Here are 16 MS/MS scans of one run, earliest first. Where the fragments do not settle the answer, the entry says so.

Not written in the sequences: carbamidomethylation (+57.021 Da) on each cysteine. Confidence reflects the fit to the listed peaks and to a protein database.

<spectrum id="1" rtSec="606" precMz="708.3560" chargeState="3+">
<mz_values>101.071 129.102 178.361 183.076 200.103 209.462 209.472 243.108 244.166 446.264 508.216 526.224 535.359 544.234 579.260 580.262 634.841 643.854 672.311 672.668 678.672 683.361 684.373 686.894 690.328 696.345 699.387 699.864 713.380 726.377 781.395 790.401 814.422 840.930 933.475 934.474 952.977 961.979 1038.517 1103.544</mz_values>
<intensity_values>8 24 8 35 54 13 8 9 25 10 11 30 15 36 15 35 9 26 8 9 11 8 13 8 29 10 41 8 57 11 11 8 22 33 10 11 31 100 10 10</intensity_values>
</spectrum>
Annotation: 101.07 -> imm. Q; 129.10 -> y1-18; 183.08 -> b2-17; 200.10 -> b2; 243.11 -> int QGG; 244.17 -> y2; 526.22 -> b6-17; 713.38 -> y7; 726.38 -> y14^2; 781.40 -> y15-18^2; 790.40 -> y15^2; 814.42 -> y8; 840.93 -> y16^2; 933.48 -> y18^2; 952.98 -> y19-18^2; 961.98 -> y19^2; 1038.52 -> y10
Peptide matches:
1) AQGGQTQSPTKSHTPSPTSPK with an M+1 precursor - probable
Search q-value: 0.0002
Order not fixed by the main ion series: A1-Q2, G4-Q5, S8-K11, S12-H13, P15-S19, P20-K21

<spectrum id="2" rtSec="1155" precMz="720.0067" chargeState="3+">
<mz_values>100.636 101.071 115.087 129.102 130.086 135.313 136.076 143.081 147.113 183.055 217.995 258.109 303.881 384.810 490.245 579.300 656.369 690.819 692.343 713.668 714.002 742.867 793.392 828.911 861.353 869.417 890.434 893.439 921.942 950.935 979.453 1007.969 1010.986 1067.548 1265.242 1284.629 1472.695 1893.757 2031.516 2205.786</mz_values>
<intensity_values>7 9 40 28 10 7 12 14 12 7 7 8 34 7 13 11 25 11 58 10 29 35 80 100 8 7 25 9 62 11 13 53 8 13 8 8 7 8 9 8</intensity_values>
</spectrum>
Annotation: 115.09 -> a2; 143.08 -> b2; 258.11 -> int GEA; 579.30 -> y10^2; 656.37 -> y6; 692.34 -> y12^2; 713.67 -> p-18^3; 714.00 -> p-17^3; 742.87 -> y13^2; 793.39 -> y14^2; 828.91 -> y15^2; 893.44 -> y16^2; 921.94 -> y17^2; 979.45 -> y18^2; 1007.97 -> y19^2
Peptide matches:
1) AAGDGEATTPEERESPTVSPR with an M+1 precursor - secure
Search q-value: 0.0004
Order not fixed by the main ion series: P10-E11, E12-S15, P16-R21

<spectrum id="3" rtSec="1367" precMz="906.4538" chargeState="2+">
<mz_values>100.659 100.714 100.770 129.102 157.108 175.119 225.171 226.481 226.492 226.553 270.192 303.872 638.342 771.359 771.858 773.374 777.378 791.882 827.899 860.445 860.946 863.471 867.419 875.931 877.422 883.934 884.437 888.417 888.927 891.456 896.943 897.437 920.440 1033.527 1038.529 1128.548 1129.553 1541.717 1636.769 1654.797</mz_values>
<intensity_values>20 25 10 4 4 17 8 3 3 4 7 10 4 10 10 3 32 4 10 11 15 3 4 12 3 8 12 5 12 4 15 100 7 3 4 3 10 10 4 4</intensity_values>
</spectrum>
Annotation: 157.11 -> y1-18; 175.12 -> y1; 270.19 -> b2; 771.36 -> y12^2; 771.86 -> y12^2+i; 773.37 -> y6; 827.90 -> y13^2; 863.47 -> a7; 891.46 -> b7; 896.94 -> p-18^2; 897.44 -> p-17^2; 920.44 -> y7; 1033.53 -> y8; 1038.53 -> b8; 1541.72 -> y12; 1636.77 -> b13; 1654.80 -> y13
Peptide matches:
1) RLPCNHIFHTSCLR with an M+1 precursor - probable
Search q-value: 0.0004
Order not fixed by the main ion series: P3-H6, H9-L13

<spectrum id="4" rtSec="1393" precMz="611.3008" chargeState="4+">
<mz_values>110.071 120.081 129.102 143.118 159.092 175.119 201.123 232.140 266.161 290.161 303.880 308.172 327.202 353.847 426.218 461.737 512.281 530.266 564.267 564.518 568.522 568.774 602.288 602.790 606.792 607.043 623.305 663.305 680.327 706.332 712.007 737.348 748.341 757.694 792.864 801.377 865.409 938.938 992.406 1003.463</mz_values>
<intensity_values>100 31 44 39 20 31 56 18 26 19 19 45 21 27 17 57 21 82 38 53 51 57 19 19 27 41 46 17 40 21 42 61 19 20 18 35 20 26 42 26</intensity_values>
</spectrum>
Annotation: 110.07 -> imm. H; 120.08 -> imm. F; 143.12 -> a2; 159.09 -> imm. W; 175.12 -> y1; 266.16 -> int HK; 290.16 -> b3-18; 308.17 -> b3; 353.85 -> y9^3; 426.22 -> y7^2; 461.74 -> y8^2; 530.27 -> y9^2; 568.52 -> y18^4; 568.77 -> y18^4+i; 606.79 -> p-17^4; 607.04 -> p-17^4+i; 623.31 -> y10^2; 680.33 -> y11^2; 712.01 -> y17^3; 737.35 -> y12^2; 757.69 -> y18^3; 792.86 -> y13-17^2; 801.38 -> y13^2; 865.41 -> y14^2; 938.94 -> y15^2; 1003.46 -> y16^2
Peptide matches:
1) AVHKEFQQNNWHAVGCGFRR with an M+1 precursor - secure
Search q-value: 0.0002
Order not fixed by the main ion series: A1-V2, V14-R19

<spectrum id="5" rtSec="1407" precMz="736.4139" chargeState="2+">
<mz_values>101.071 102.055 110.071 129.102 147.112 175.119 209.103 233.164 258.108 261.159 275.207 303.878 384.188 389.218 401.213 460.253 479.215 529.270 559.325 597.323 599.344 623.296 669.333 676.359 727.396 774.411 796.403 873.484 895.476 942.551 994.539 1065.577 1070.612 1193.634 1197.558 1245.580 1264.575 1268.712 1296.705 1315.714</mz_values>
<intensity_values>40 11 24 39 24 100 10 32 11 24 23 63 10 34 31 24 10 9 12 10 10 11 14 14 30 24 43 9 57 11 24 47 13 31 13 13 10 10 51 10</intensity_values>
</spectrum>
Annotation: 101.07 -> imm. Q; 102.06 -> imm. E; 175.12 -> y1; 233.16 -> a2; 261.16 -> b2; 384.19 -> y3-17; 389.22 -> b3; 401.21 -> y3; 460.25 -> b4; 529.27 -> y4; 559.33 -> b5; 597.32 -> y10-17^2; 727.40 -> p-17^2; 796.40 -> y6-17; 895.48 -> y7-17; 942.55 -> b8; 994.54 -> y8-17; 1065.58 -> y9-17; 1070.61 -> b9; 1193.63 -> y10-17; 1268.71 -> a11; 1296.71 -> b11
Peptide matches:
1) IFQAVVQRQPER with an M+1 precursor - secure
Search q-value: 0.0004
Order not fixed by the main ion series: I1-F2, V6-R8, P10-E11

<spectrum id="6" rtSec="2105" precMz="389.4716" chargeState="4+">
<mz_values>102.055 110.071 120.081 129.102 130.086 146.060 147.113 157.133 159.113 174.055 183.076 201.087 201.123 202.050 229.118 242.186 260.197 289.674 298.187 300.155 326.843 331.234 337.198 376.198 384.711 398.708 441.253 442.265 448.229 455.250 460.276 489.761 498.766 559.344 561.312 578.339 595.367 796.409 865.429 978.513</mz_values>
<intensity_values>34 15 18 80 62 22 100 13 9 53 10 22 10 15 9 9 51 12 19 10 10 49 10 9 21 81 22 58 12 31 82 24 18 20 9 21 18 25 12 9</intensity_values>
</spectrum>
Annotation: 102.06 -> imm. E; 110.07 -> imm. H; 129.10 -> y1-18; 130.09 -> y1-17; 147.11 -> y1; 183.08 -> int EA-18; 201.09 -> int EA; 201.12 -> int LS; 229.12 -> int VE; 242.19 -> y2-18; 260.20 -> y2; 289.67 -> b5^2; 300.16 -> int VEA; 331.23 -> y3; 337.20 -> b3; 398.71 -> b6^2; 442.27 -> y4-18; 448.23 -> b4-17; 455.25 -> b7^2; 460.28 -> y4; 489.76 -> b8-18^2; 498.77 -> b8^2; 559.34 -> y5; 561.31 -> b5-17; 578.34 -> b5; 796.41 -> b6; 978.51 -> b8-18
Peptide matches:
1) KAHQLW[Dioxidation]LSVEALK - probable
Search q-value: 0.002
Order not fixed by the main ion series: K1-H3, Q4-L5

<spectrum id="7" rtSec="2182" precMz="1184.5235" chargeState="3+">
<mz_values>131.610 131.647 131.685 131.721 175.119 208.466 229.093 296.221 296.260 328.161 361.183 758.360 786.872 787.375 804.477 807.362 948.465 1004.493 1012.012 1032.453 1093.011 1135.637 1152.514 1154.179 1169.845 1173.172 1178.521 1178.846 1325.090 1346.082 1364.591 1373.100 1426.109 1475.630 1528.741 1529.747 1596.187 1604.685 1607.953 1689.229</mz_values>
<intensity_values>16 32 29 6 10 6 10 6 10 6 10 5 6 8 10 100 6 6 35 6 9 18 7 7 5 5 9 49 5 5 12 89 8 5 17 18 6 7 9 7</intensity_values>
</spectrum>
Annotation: 175.12 -> y1; 229.09 -> b2; 328.16 -> b3; 361.18 -> y3; 758.36 -> y14^2; 786.87 -> y15^2; 787.38 -> y15^2+i; 807.36 -> y7; 1004.49 -> y19-17^2; 1093.01 -> y20^2; 1178.52 -> p-18^3; 1178.85 -> p-17^3; 1346.08 -> y24-17^2; 1364.59 -> b24-17^2; 1373.10 -> b24^2; 1426.11 -> y25-17^2; 1475.63 -> y26-17^2; 1596.19 -> b28^2; 1689.23 -> b30^2
Peptide matches:
1) NNVEQVCCSFECQPARGPP[Oxidation]GLRGDP[Oxidation]GFEGER - outside chance

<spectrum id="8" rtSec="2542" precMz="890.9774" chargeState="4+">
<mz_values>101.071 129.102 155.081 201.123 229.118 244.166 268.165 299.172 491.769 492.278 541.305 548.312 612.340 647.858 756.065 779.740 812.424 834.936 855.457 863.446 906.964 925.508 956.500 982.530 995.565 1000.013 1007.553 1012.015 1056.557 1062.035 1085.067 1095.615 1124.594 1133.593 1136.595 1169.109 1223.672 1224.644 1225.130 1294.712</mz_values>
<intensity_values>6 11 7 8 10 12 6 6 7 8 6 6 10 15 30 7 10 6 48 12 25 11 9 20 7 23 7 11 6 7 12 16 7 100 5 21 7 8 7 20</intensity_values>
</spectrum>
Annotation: 101.07 -> imm. Q; 129.10 -> y1-18; 155.08 -> int PG; 201.12 -> a2; 229.12 -> b2; 244.17 -> y2; 268.17 -> int PGL; 299.17 -> int GQI; 491.77 -> b11^2; 492.28 -> y4; 548.31 -> b12^2; 612.34 -> b13^2; 647.86 -> b14^2; 756.07 -> y23^3; 779.74 -> y24^3; 812.42 -> b9; 834.94 -> y16^2; 863.45 -> y17^2; 906.96 -> y18^2; 925.51 -> b10; 956.50 -> y19^2; 982.53 -> b11; 1000.01 -> y20^2; 1007.55 -> y10; 1056.56 -> y21^2; 1085.07 -> y22^2; 1095.62 -> b12; 1124.59 -> y23-18^2; 1133.59 -> y23^2; 1136.60 -> y11; 1169.11 -> y24^2; 1223.67 -> b13; 1294.71 -> b14
Peptide matches:
1) VEGGVKGGQIGLQAPGLSVSGPQGHLESGSGKVTFPK with an M+1 precursor - secure
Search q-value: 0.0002
Order not fixed by the main ion series: V1-E2, G3-Q9, P22-L26, S28-V33, T34-F35, P36-K37

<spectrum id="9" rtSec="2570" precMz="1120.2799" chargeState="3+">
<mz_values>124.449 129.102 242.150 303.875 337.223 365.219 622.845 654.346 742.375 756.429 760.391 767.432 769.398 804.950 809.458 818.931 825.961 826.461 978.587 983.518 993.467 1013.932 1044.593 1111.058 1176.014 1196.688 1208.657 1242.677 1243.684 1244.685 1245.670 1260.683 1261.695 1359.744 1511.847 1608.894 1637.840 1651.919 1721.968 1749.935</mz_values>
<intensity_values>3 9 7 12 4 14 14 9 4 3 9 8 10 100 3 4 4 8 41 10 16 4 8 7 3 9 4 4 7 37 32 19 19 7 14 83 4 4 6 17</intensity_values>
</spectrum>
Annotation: 242.15 -> b2; 365.22 -> int PPAV; 622.85 -> y11^2; 756.43 -> y14^2; 760.39 -> b15-18^2; 769.40 -> b15^2; 804.95 -> y15^2; 809.46 -> b7; 818.93 -> b16^2; 983.52 -> b9; 1244.69 -> y11; 1511.85 -> y14; 1608.89 -> y15; 1721.97 -> y16; 1749.94 -> b17
Peptide matches:
1) IQKPNEVSSPPTTSAVIPPAVPQAQHLVAQPR with an M+1 precursor - probable
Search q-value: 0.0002
Order not fixed by the main ion series: I1-Q2, K3-V7, P10-A15, P19-V21, P22-R32

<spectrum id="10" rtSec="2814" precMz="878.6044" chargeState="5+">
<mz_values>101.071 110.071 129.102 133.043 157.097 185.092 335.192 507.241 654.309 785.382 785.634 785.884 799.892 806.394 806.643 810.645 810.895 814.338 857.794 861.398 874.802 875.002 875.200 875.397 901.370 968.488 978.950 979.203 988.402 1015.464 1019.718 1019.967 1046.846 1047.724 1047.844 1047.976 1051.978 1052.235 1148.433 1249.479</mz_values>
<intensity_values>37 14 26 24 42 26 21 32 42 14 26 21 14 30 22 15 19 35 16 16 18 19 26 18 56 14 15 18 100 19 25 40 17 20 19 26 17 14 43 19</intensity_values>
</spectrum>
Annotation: 101.07 -> imm. Q; 110.07 -> imm. H; 129.10 -> y1-18; 133.04 -> imm. C(cam); 157.10 -> a2; 185.09 -> b2; 335.19 -> y3; 507.24 -> y5; 654.31 -> y6; 806.39 -> b13^2; 814.34 -> y7; 874.80 -> p-18^5; 875.00 -> p-17^5; 875.20 -> p-17^5+i; 875.40 -> p-17^5+2i; 901.37 -> y8; 968.49 -> b16^2; 988.40 -> y9; 1148.43 -> y10; 1249.48 -> y11
Peptide matches:
1) SPQYCQ[Deamidated]VIHRLPMPNLKDELHHSGWNTCSSCFGDSTK with an M+1 precursor - outside chance
2) SPQ[Deamidated]YCQVIHRLPMPNLKDELHHSGWNTCSSCFGDSTK with an M+1 precursor - outside chance
3) SPQYCQVIHRLPMPNLKDELHHSGWNTCSSCFGDSTK with an M+2 precursor - outside chance
4) SPQYCQVIHRLPMPN[Deamidated]LKDELHHSGWNTCSSCFGDSTK with an M+1 precursor - outside chance
A deamidated peptide is hard to tell from a heavier isotope of the unmodified one.

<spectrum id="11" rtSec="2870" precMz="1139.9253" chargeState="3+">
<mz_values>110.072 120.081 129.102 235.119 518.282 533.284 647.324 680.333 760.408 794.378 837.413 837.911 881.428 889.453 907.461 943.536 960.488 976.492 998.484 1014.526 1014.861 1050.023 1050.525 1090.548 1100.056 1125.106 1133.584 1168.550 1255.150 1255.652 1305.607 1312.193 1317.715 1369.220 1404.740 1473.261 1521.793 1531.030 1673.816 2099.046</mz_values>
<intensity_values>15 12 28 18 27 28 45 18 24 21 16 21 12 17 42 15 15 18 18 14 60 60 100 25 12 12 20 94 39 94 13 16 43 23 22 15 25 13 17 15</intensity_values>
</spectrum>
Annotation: 110.07 -> imm. H; 533.28 -> int PHANL; 680.33 -> b7; 794.38 -> b8; 837.41 -> y16^2; 837.91 -> y16^2+i; 889.45 -> b9-18; 907.46 -> b9; 1050.02 -> y20^2; 1050.53 -> y20^2+i; 1090.55 -> y21-18^2; 1133.58 -> p-17^3; 1168.55 -> y11; 1255.15 -> y24^2; 1255.65 -> y24^2+i; 1305.61 -> y12; 1317.72 -> b13; 1673.82 -> y16; 2099.05 -> y20
Peptide matches:
1) SSSLPHANLPTLVPQLSPSALHPHCGSGTLPSR with an M+2 precursor - uncertain
2) SSSLPHANLPTLVPQ[Deamidated]LSPSALHPHCGSGTLPSR with an M+1 precursor - outside chance
A deamidated peptide is hard to tell from a heavier isotope of the unmodified one.

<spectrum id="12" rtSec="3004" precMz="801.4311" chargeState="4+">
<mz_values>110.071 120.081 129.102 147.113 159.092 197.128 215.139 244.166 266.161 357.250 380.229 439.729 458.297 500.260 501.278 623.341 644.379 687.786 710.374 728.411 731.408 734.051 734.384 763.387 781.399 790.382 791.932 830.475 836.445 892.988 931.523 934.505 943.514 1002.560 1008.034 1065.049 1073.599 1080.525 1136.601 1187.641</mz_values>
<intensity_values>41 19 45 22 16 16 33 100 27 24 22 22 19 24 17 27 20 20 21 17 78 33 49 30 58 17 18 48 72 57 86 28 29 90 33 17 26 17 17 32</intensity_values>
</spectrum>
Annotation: 110.07 -> imm. H; 120.08 -> imm. F; 129.10 -> y1-18; 147.11 -> y1; 159.09 -> imm. W; 197.13 -> int PV; 215.14 -> int IT; 244.17 -> y2; 266.16 -> b2; 357.25 -> y3; 380.23 -> int PPGK; 439.73 -> b8^2; 458.30 -> y4; 500.26 -> b4; 644.38 -> y5; 710.37 -> b20^3; 728.41 -> b14^2; 731.41 -> y6; 734.05 -> b21^3; 734.38 -> b21^3+i; 763.39 -> b7-18; 781.40 -> b7; 830.48 -> y7; 836.45 -> b16^2; 892.99 -> b17^2; 931.52 -> y8; 934.51 -> b18-18^2; 943.51 -> b18^2; 1002.56 -> y9; 1008.03 -> b19^2; 1065.05 -> b20^2; 1073.60 -> y10; 1187.64 -> y11
Peptide matches:
1) HKFSPPSPPGKPVVTDITENAATVSWTLPK with an M+1 precursor - secure
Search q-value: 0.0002
Order not fixed by the main ion series: H1-K2, F3-S4, P5-S7, P9-V14, T15-D16

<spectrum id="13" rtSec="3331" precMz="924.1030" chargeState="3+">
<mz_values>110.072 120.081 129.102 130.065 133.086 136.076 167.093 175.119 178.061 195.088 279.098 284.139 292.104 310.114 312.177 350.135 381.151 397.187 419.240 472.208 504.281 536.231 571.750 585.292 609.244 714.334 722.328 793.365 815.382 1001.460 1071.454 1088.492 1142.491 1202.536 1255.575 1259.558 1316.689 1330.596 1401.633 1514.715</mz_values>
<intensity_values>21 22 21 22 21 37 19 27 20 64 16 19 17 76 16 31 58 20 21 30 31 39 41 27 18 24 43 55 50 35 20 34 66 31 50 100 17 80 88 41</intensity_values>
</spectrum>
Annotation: 110.07 -> imm. H; 136.08 -> imm. Y; 167.09 -> a2; 175.12 -> y1; 195.09 -> b2; 279.10 -> int YD; 292.10 -> b3-18; 310.11 -> b3; 312.18 -> y2; 350.14 -> int AYD; 381.15 -> b4; 397.19 -> b8^2; 472.21 -> y3; 536.23 -> b10^2; 571.75 -> b11^2; 585.29 -> y4; 609.24 -> b6; 714.33 -> y5; 722.33 -> b7; 793.37 -> b8; 815.38 -> y6; 1001.46 -> y7; 1071.45 -> b10; 1088.49 -> y8; 1142.49 -> b11; 1202.54 -> y9; 1255.58 -> b12; 1259.56 -> y10; 1330.60 -> y11; 1401.63 -> y12; 1514.72 -> y13
Peptide matches:
1) GHDAPMIAYDALLAAGNSWTELCHR with an M+1 precursor - secure
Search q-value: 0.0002
Order not fixed by the main ion series: G1-H2, P5-M6, Y9-D10

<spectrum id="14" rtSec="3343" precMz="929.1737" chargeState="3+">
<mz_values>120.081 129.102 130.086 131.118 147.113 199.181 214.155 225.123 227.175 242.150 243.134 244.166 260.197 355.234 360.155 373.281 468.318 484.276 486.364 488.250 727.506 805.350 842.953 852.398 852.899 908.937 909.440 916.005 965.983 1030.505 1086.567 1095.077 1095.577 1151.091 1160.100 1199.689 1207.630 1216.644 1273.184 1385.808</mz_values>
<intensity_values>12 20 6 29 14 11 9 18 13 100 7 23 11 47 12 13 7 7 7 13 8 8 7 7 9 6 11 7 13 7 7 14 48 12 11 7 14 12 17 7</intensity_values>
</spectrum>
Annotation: 120.08 -> imm. F; 129.10 -> y1-18; 130.09 -> y1-17; 147.11 -> y1; 199.18 -> int LL-28; 214.16 -> a2; 225.12 -> b2-17; 227.18 -> int LL; 242.15 -> b2; 243.13 -> int LE; 260.20 -> y2; 355.23 -> b3; 360.16 -> int PFD; 373.28 -> y3; 468.32 -> b4; 484.28 -> int QLLE; 486.36 -> y4; 488.25 -> int PFDK; 727.51 -> y6; 805.35 -> int PFDKW[Oxidation]D; 1095.08 -> y18^2; 1151.09 -> y19-17^2; 1199.69 -> y10; 1207.63 -> y20-17^2
Peptide matches:
1) LQLLEPFDKW[Oxidation]DGKDLEDLQILIK - uncertain
2) LQLLEP[Oxidation]FDKWDGKDLEDLQILIK - outside chance
Positional isomers that this scan does not fully resolve.

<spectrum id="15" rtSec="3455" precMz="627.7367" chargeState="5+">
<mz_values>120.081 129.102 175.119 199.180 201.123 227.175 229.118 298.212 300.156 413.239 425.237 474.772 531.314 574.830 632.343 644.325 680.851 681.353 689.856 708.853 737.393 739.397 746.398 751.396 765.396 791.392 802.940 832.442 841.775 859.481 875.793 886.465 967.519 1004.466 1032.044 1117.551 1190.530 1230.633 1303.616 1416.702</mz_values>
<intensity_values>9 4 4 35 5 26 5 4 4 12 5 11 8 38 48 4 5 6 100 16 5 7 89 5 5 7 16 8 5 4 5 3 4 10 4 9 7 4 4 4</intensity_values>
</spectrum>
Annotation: 120.08 -> imm. F; 175.12 -> y1; 199.18 -> a2; 201.12 -> int SL; 227.18 -> b2; 229.12 -> int DL; 298.21 -> b3; 300.16 -> int LAD; 413.24 -> b4; 425.24 -> y7^2; 474.77 -> y8^2; 531.31 -> y9^2; 574.83 -> y10^2; 632.34 -> y11^2; 680.85 -> y12-18^2; 681.35 -> y12-18^2+i; 689.86 -> y12^2; 708.85 -> b14^2; 737.39 -> y13-18^2; 739.40 -> b8; 746.40 -> y13^2; 765.40 -> b15^2; 802.94 -> y14^2; 832.44 -> y7-17; 841.78 -> y23^3; 859.48 -> y15^2; 886.47 -> b9; 967.52 -> y17^2; 1032.04 -> y18^2; 1416.70 -> b14
Peptide matches:
1) LLADPTGAFGKETDLLLDDSLVSIFGNRR with an M+1 precursor - secure
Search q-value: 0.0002
Order not fixed by the main ion series: P5-T6, G7-A8, G10-K11, T13-D14, S23-R28

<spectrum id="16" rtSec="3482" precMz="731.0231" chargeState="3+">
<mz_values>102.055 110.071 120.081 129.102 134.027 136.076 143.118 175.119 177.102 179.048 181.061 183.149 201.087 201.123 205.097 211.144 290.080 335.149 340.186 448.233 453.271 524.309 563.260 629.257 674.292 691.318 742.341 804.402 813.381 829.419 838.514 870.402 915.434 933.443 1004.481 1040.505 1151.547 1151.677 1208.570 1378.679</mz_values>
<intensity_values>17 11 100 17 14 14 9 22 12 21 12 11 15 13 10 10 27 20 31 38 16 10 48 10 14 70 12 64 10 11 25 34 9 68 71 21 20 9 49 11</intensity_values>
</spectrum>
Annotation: 102.06 -> imm. E; 120.08 -> imm. F; 175.12 -> y1; 177.10 -> int GF-28; 183.15 -> int PL-28; 201.09 -> int AE; 205.10 -> int GF; 211.14 -> int PL; 290.08 -> b2; 335.15 -> y2; 340.19 -> int Q[Deamidated]PL; 448.23 -> y3; 453.27 -> int PLEL; 524.31 -> int PLELA; 563.26 -> y4; 629.26 -> b5; 674.29 -> y5-17; 691.32 -> y5; 742.34 -> b6; 804.40 -> y6; 813.38 -> b7; 870.40 -> b8; 915.43 -> y7-18; 933.44 -> y7; 1004.48 -> y8; 1040.51 -> b10; 1151.55 -> y9; 1208.57 -> y10; 1378.68 -> y12
Peptide matches:
1) CQ[Deamidated]PLELAGLGFAELQDLCR - secure
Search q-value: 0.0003
Order not fixed by the main ion series: C1-Q2, P3-E5

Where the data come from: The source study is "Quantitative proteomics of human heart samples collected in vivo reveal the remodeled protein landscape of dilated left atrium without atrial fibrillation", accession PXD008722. The sample is from Homo sapiens. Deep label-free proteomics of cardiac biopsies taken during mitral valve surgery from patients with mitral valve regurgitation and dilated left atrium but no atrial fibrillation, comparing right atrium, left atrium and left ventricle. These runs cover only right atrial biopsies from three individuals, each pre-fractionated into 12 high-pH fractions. Conditions of this sample: material: right atrium biopsy; clinical group: mitral valve regurgitation; fraction: 5. enzyme=trypsin. Mass spectrometer Q Exactive, fragmentation HCD.